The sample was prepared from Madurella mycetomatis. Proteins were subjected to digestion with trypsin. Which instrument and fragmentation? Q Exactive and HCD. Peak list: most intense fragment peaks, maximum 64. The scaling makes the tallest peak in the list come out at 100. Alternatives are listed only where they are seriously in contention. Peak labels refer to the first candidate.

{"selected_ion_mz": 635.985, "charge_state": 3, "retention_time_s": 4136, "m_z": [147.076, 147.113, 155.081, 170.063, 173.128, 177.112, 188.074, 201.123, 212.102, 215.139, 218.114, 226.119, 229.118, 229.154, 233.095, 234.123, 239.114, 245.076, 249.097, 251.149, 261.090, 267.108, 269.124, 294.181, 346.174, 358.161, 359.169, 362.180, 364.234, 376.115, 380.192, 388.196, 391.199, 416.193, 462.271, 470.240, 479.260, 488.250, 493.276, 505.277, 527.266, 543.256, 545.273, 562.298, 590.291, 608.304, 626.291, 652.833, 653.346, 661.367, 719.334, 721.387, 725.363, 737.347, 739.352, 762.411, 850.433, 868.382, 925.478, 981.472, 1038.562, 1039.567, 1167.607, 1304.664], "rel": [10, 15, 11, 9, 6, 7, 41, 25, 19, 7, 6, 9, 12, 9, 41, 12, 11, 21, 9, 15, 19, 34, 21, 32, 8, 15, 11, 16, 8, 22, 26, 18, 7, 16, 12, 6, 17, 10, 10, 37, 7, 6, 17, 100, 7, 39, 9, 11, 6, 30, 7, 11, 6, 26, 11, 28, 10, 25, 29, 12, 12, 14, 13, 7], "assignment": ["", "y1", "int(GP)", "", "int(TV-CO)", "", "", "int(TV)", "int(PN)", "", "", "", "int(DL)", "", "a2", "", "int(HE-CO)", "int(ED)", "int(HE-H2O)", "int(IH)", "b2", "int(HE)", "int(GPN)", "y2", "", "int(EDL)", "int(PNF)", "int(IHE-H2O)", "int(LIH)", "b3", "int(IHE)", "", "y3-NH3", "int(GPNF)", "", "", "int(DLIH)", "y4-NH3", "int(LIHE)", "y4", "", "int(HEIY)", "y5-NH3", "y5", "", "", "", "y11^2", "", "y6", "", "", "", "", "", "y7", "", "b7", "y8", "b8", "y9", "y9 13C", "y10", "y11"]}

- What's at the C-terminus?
  K, lysine.

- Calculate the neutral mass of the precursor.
  In daltons, 1904.933, from (m/z − 1.00728) × 3.

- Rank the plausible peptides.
  MEDLIHEIYTVGPNFK
Match probability: 99%